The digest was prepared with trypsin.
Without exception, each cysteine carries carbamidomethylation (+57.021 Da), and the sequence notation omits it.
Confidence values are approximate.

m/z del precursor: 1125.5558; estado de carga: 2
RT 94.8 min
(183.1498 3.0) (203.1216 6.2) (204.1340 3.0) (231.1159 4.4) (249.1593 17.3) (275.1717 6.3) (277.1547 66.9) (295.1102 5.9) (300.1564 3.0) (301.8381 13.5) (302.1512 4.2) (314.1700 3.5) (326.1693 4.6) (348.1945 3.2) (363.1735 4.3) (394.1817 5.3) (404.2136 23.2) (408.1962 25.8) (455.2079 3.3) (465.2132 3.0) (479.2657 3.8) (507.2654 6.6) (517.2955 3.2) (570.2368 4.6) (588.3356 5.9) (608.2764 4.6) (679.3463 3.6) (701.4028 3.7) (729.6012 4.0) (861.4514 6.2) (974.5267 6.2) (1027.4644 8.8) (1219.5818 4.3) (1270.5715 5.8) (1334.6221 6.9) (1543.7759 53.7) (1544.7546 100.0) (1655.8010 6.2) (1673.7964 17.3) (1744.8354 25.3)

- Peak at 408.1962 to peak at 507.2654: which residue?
  They sit 99.0692 apart, and that matches valine (V) (residue mass 99.0684).

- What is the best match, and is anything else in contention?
  LYMVAEPLDEDLCLAIEAGK (confident, 99%)

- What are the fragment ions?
  b2 = 277.1547, y14 = 1543.7759, b3 = 408.1962, y4 = 404.2136, a2 = 249.1593, b4 = 507.2654, y3 = 275.1717, MV-CO internal = 203.1216, y15-NH3 = 1655.8010, y9 = 974.5267, y8 = 861.4514, y6 = 588.3356, YM internal = 295.1102, YMV internal = 394.1817, PLDED internal = 570.2368, PLD internal = 326.1693, MV internal = 231.1159, MVA internal = 302.1512, a4 = 479.2657, AIE internal = 314.1700, y5 = 517.2955, YMVA internal = 465.2132, VAE internal = 300.1564, y2 = 204.1340

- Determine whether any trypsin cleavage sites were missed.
  Count: 0.